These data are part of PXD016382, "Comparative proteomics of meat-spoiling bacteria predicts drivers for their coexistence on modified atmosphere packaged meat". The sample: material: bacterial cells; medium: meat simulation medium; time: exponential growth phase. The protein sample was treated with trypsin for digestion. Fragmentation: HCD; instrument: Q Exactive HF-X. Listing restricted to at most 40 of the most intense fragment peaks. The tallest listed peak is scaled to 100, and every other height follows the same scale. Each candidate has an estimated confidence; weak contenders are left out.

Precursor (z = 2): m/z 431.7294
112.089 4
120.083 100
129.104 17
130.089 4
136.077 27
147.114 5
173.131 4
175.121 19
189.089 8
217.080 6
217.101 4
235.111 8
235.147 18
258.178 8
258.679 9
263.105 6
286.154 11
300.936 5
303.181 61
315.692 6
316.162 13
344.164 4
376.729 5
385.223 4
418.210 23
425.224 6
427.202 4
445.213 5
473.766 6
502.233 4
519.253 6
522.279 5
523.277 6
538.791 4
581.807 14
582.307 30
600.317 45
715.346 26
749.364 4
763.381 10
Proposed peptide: VYSQLD[Dehydrated]R - leaning, 80%; alternatively VYS[Dehydrated]QLDR - doubtful, 5%
The fragments leave the site open.
Neutral mass: 861.444 Da
Peak identities (best match):
y(1)	175.121
y(3)	385.223
y(5)	600.317
y(6)	763.381
y(5)-H2O	582.307
a(2)	235.147
Y immonium	136.077